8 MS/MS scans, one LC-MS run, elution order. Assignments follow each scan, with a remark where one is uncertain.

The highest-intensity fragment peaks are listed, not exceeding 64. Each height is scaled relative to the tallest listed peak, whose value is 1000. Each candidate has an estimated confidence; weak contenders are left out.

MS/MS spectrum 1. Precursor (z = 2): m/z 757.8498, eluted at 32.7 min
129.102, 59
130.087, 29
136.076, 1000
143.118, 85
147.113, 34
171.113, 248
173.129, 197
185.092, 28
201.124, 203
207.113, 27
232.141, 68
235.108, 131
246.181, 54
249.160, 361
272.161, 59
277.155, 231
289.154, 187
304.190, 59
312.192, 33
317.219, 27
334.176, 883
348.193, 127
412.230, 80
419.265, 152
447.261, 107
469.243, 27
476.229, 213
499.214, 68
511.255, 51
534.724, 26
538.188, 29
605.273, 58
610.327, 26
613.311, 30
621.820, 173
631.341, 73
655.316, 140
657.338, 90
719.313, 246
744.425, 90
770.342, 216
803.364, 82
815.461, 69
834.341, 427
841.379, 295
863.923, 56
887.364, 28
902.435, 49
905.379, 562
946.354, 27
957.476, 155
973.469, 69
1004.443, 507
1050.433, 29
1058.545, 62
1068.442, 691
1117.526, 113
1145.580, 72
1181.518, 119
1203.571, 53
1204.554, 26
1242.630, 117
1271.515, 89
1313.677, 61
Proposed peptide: VAYIYAN[Deamidated]NEPM[Oxidation]GR - high, 98%
Matched peaks: {"136.08": "immonium Y", "143.12": "a2", "171.11": "b2", "207.11": "internal AY-CO", "232.14": "y2", "235.11": "internal AY", "249.16": "internal YI-CO", "277.16": "internal YI", "334.18": "b3", "348.19": "internal AYI", "412.23": "y4-CH4SO", "419.27": "a4", "447.26": "b4", "476.23": "y4", "511.26": "internal AYIY", "534.72": "y9++", "605.27": "y5", "610.33": "b5", "655.32": "y6-CH4SO", "719.31": "y6", "770.34": "y7-CH4SO", "834.34": "y7", "841.38": "y8-CH4SO", "887.36": "y8-H2O", "905.38": "y8", "1004.44": "y9-CH4SO", "1050.43": "y9-H2O", "1068.44": "y9", "1117.53": "y10-CH4SO", "1181.52": "y10"}

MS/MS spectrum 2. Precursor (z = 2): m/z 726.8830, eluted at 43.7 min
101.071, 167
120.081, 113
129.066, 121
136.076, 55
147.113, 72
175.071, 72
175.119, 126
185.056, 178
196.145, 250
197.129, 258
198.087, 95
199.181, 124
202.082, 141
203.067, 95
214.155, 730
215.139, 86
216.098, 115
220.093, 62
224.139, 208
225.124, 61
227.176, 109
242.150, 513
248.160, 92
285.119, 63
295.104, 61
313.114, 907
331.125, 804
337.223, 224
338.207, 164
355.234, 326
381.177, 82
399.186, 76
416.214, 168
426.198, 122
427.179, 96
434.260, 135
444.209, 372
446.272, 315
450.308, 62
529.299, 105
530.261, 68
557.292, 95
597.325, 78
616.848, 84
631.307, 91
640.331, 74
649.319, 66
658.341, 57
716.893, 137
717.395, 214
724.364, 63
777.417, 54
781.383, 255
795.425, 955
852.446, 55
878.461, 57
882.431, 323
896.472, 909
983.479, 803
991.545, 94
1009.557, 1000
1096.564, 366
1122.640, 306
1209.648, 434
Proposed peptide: N[Deamidated]SQILTPTYSVTK - fairly high, 95%
Matched peaks: {"101.07": "immonium Q", "136.08": "immonium Y", "147.11": "y1", "175.07": "a2", "185.06": "b2-H2O", "197.13": "internal LT-H2O", "198.09": "internal SQ-H2O", "199.18": "internal IL-CO", "203.07": "b2", "214.16": "internal QI-CO", "215.14": "internal LT", "216.10": "internal SQ", "227.18": "internal IL", "242.15": "internal QI", "248.16": "y2", "313.11": "b3-H2O", "331.13": "b3", "355.23": "internal QIL", "416.21": "a4", "426.20": "b4-H2O", "427.18": "b4-NH3", "434.26": "y4", "444.21": "b4", "529.30": "a5", "557.29": "b5", "597.33": "y5", "616.85": "y11-H2O++", "640.33": "b6-H2O", "649.32": "internal PTYSVT", "658.34": "b6", "777.42": "y7-H2O", "795.43": "y7", "878.46": "y8-H2O", "896.47": "y8", "991.55": "y9-H2O", "1009.56": "y9", "1122.64": "y10"}

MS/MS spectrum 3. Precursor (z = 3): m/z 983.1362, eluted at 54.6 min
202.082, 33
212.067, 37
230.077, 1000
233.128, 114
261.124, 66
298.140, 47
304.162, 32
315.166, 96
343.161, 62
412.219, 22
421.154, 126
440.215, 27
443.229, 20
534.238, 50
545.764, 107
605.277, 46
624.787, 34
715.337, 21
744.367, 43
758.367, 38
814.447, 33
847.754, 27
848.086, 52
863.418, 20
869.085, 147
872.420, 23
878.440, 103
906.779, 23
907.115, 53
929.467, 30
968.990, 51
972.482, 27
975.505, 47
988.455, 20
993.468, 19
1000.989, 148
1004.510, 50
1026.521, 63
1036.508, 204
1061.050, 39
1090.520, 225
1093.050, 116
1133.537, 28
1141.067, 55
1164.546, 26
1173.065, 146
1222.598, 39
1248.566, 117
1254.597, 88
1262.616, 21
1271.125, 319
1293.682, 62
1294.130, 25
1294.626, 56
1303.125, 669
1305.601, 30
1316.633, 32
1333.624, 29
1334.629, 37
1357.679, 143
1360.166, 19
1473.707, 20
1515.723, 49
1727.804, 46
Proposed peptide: N[Deamidated]NIPYC[Carbamidomethyl]LAGSIRDDGPLPDTEM[Oxidation]NLVR - low, 60%; else NN[Deamidated]IPYC[Carbamidomethyl]LAGSIRDDGPLPDTEM[Oxidation]NLVR - low, 40%
Matched peaks (top candidate): {"202.08": "a2", "212.07": "b2-H2O", "230.08": "b2", "233.13": "internal PY-CO", "261.12": "internal PY", "315.17": "a3", "343.16": "b3", "412.22": "a4", "421.15": "internal PYC[Carbamidomethyl]", "440.22": "b4", "534.24": "internal IPYC[Carbamidomethyl]", "545.76": "y9++", "605.28": "internal PYC[Carbamidomethyl]LA", "814.45": "y7-CH4SO", "863.42": "y15-H2O++", "869.09": "y23+++", "872.42": "y15++", "878.44": "y7", "906.78": "y24+++", "907.12": "y24+++ iso1", "929.47": "y8-CH4SO", "968.99": "y18-CH4SO++", "972.48": "y17++", "993.47": "y8", "1000.99": "y18++", "1004.51": "y19-CH4SO++", "1026.52": "y9-CH4SO", "1036.51": "y19++", "1061.05": "y20-CH4SO++", "1090.52": "y9", "1093.05": "y20++", "1141.07": "y21-CH4SO++", "1164.55": "y21-NH3++", "1173.07": "y21++", "1222.60": "y22-CH4SO++", "1254.60": "y22++", "1271.13": "y23-CH4SO++", "1293.68": "y12-CH4SO", "1294.13": "y23-H2O++", "1294.63": "y23-H2O++ iso1", "1303.13": "y23++", "1357.68": "y12"}

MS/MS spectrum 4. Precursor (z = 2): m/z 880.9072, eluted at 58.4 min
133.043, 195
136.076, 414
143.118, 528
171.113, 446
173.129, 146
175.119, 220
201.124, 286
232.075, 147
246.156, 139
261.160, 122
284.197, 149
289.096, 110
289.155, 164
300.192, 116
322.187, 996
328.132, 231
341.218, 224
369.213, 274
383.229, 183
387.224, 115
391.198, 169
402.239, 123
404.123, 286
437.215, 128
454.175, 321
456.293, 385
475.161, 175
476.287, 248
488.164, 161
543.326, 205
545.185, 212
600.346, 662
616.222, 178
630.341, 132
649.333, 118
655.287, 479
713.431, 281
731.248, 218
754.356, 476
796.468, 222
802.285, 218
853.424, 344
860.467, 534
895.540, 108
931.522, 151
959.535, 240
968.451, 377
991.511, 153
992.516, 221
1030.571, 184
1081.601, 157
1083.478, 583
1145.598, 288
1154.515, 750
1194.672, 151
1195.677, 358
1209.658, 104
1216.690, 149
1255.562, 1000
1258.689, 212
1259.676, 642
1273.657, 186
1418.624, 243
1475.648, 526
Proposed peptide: C[Pyro-carbamidomethyl]IAC[Carbamidomethyl]GADAVM[Oxidation]IGSPIAR - medium, 70%
Matched peaks: {"133.04": "immonium C(cam)", "175.12": "y1", "246.16": "y2", "289.10": "internal AC[Carbamidomethyl]G", "328.13": "b3", "369.21": "internal SPIA", "404.12": "internal C[Carbamidomethyl]GAD", "456.29": "y4", "488.16": "b4", "543.33": "y5", "545.19": "b5", "600.35": "y6", "616.22": "b6", "713.43": "y7", "731.25": "b7", "796.47": "y8-CH4SO", "802.29": "b8", "860.47": "y8", "895.54": "y9-CH4SO", "959.54": "y9", "1030.57": "y10", "1081.60": "y11-CH4SO", "1145.60": "y11", "1209.66": "y13-CH4SO", "1273.66": "y13"}

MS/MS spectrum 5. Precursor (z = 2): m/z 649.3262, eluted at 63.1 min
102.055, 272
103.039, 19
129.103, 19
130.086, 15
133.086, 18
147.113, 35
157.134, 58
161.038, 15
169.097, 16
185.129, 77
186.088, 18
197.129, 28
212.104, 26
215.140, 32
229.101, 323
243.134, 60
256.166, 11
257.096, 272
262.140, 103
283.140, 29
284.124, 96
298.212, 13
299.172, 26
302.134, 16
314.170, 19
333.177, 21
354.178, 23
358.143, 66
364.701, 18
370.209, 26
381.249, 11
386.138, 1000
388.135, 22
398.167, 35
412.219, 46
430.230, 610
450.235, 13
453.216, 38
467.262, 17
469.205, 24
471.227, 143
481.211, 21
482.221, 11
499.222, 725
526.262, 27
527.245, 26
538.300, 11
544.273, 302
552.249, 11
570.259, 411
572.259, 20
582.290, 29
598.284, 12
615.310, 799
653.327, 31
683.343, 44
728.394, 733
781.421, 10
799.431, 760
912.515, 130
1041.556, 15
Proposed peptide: C[Pyro-carbamidomethyl]IELAIANPADK - medium, 75%
Matched peaks: {"102.06": "immonium E", "129.10": "y1-H2O", "130.09": "y1-NH3", "147.11": "y1", "157.13": "internal LA-CO", "169.10": "internal PA", "185.13": "internal LA", "186.09": "internal AN", "212.10": "internal NP", "215.14": "internal IE-CO", "229.10": "a2", "243.13": "internal IE", "256.17": "internal AIA", "257.10": "b2", "262.14": "y2", "283.14": "internal ANP", "284.12": "internal PAD", "298.21": "internal LAI", "299.17": "internal IAN", "314.17": "internal ELA", "333.18": "y3", "354.18": "internal ANPA", "358.14": "a3", "364.70": "y7++", "370.21": "internal AIAN", "386.14": "b3", "398.17": "internal NPAD", "412.22": "y4-H2O", "430.23": "y4", "471.23": "a4", "481.21": "b4-H2O", "499.22": "b4", "526.26": "y5-H2O", "527.25": "y5-NH3", "544.27": "y5", "552.25": "b5-H2O", "570.26": "b5", "598.28": "y6-NH3", "615.31": "y6", "683.34": "b6", "728.39": "y7", "781.42": "y8-H2O", "799.43": "y8", "912.52": "y9", "1041.56": "y10"}

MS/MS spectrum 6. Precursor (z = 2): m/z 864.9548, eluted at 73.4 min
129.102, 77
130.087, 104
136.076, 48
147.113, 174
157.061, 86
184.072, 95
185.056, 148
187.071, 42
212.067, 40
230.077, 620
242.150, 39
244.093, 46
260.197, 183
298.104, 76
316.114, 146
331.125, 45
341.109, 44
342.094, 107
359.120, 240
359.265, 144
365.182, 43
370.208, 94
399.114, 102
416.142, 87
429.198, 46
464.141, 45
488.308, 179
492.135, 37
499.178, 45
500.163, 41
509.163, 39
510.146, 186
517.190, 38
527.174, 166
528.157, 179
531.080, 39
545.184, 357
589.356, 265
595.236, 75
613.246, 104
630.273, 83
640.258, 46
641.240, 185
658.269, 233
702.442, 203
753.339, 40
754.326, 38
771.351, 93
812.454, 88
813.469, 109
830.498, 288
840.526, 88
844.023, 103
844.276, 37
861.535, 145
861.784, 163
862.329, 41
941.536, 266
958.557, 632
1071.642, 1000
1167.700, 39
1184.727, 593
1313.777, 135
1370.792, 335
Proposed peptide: NN[Deamidated]EGEIIQQLTEVLK - fairly high, 90%; else N[Deamidated]NEGEIIQQLTEVLK - very low, 10%
Matched peaks (top candidate): {"129.10": "y1-H2O", "130.09": "y1-NH3", "147.11": "y1", "187.07": "internal EG", "212.07": "b2-H2O", "230.08": "b2", "242.15": "internal IQ", "260.20": "y2", "298.10": "internal EGE-H2O", "316.11": "internal EGE", "331.13": "a3", "341.11": "b3-H2O", "342.09": "b3-NH3", "359.12": "b3", "359.27": "y3", "370.21": "internal IQQ", "399.11": "b4-NH3", "416.14": "b4", "429.20": "internal EGEI", "488.31": "y4", "517.19": "a5", "527.17": "b5-H2O", "528.16": "b5-NH3", "545.18": "b5", "589.36": "y5", "630.27": "a6", "640.26": "b6-H2O", "641.24": "b6-NH3", "658.27": "b6", "702.44": "y6", "753.34": "b7-H2O", "754.33": "b7-NH3", "771.35": "b7", "813.47": "y7-NH3", "830.50": "y7", "941.54": "y8-NH3", "958.56": "y8", "1071.64": "y9", "1167.70": "y10-NH3", "1184.73": "y10", "1313.78": "y11", "1370.79": "y12"}

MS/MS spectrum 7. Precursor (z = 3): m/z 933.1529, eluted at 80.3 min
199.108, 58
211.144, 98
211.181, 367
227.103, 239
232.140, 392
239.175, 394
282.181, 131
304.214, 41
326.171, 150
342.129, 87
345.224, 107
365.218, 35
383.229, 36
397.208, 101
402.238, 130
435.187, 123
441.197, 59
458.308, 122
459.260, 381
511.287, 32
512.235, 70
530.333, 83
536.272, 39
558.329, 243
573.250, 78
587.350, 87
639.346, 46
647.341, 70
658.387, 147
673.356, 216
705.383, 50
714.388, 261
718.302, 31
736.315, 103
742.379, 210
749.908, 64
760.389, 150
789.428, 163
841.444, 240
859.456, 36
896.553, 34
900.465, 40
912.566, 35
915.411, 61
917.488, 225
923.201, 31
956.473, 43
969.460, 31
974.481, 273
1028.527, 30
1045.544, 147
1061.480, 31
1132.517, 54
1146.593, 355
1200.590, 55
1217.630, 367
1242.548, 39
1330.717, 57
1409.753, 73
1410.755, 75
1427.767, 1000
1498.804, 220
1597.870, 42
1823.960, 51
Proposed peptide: [Delta:H(2)C(2)]-VLYGVDSVDPEVAPIATQQMAELIGR - fairly high, 90%
Matched peaks: {"199.11": "internal PE-CO", "211.14": "internal PI", "211.18": "a2", "227.10": "internal PE", "232.14": "y2", "239.18": "b2", "282.18": "internal API", "326.17": "internal PEV", "342.13": "internal DPE", "345.22": "y3", "383.23": "internal PIAT", "397.21": "internal PEVA", "402.24": "b3", "435.19": "internal YGVD", "441.20": "internal VDPE", "458.31": "y4", "459.26": "b4", "511.29": "internal PIATQ", "530.33": "a5", "558.33": "b5", "587.35": "y5", "639.35": "internal PIATQQ", "658.39": "y6", "673.36": "b6", "705.38": "y13-H2O++", "714.39": "y13++", "742.38": "b7-H2O", "749.91": "y14++", "760.39": "b7", "789.43": "y7", "841.44": "b8-H2O", "859.46": "b8", "900.47": "y8-NH3", "917.49": "y8", "956.47": "b9-H2O", "974.48": "b9", "1028.53": "y9-NH3", "1045.54": "y9", "1146.59": "y10", "1217.63": "y11", "1330.72": "y12", "1409.75": "y13-H2O", "1410.76": "y13-H2O iso1", "1427.77": "y13", "1498.80": "y14", "1597.87": "y15", "1823.96": "y17"}

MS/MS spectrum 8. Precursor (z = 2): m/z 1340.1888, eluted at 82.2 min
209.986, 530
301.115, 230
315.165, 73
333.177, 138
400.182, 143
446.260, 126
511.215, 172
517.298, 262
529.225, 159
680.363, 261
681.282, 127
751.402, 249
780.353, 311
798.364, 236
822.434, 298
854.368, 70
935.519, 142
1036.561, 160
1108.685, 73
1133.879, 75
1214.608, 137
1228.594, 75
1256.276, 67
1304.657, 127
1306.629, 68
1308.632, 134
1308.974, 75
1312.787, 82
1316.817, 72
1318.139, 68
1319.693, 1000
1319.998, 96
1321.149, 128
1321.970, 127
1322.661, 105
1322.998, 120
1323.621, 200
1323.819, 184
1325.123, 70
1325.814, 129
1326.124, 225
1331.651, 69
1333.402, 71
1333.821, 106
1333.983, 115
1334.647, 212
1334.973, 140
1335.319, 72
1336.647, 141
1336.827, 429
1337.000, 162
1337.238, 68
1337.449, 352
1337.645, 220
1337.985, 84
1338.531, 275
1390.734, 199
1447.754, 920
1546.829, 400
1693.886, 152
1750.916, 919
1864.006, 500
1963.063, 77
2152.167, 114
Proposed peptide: EVGNQ[Deamidated]STVLGFVGAPWTLAAYAIEGK - medium, 80%; else EVGN[Deamidated]QSTVLGFVGAPWTLAAYAIEGK - very low, 20%
Matched peaks (top candidate): {"301.12": "internal GNQ[Deamidated]", "315.17": "y3-H2O", "333.18": "y3", "400.18": "b4", "446.26": "y4", "511.22": "b5-H2O", "517.30": "y5", "529.23": "b5", "680.36": "y6", "751.40": "y7", "798.36": "b8-H2O", "822.43": "y8", "935.52": "y9", "1036.56": "y10", "1214.61": "b12-H2O", "1319.69": "y12", "1390.73": "y13", "1447.75": "y14", "1546.83": "y15", "1693.89": "y16", "1750.92": "y17", "1864.01": "y18", "1963.06": "y19"}

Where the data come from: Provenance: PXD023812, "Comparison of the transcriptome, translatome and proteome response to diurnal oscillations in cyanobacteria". Species sampled: Synechocystis sp. PCC 6803 substr. GT-I. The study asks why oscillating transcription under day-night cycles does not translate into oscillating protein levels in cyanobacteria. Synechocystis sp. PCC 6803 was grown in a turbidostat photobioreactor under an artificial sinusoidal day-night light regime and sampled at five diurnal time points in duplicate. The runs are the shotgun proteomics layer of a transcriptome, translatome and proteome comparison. Sample conditions: strain: PCC 6803 substrain GT-I; material: cells; medium: BG-11; setting: turbidostat photobioreactor, artificial day-night light regime, 7% CO2. Enzyme: trypsin. Spectra were recorded on Q Exactive HF using HCD fragmentation.